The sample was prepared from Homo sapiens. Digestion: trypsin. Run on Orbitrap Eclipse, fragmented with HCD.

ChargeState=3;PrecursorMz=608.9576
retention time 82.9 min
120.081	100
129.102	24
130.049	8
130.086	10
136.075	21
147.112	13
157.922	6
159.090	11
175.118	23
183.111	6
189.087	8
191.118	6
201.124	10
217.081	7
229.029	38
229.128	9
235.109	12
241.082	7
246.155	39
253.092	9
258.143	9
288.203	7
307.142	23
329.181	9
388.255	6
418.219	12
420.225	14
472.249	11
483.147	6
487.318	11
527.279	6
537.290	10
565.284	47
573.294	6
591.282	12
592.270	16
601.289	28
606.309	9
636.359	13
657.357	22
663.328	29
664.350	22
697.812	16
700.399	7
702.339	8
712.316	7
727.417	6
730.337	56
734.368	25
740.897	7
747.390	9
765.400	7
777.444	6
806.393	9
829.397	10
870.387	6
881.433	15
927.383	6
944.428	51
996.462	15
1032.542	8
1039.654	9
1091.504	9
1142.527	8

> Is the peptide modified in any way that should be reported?
Yes, the following: carbamidomethylation on C14.

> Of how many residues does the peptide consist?
A total of 15 residues.

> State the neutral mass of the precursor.
By the relation M = (m/z − 1.00728) × 3, M is 1823.851 Da.

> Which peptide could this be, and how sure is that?
RSEVEEVDFAGWLC[Carbamidomethyl]K - secure

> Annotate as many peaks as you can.
120.08	immonium F
730.34	b6
944.43	b8
663.33	y5
601.29	b5
734.37	y6
129.10	y1-H2O
307.14	y2
881.43	y7
996.46	y8
420.23	y3
147.11	y1
472.25	b4
159.09	immonium W
829.40	b7
130.09	y1-NH3
606.31	y4
1091.50	b9
702.34	a6
189.09	int. SE-CO
217.08	int. SE
712.32	b6-H2O
573.29	a5

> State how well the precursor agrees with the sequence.
The calculated m/z is 608.9577, so the error is -0.1 ppm.

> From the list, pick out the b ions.
b4, b5, b6, b7, b8 and b9.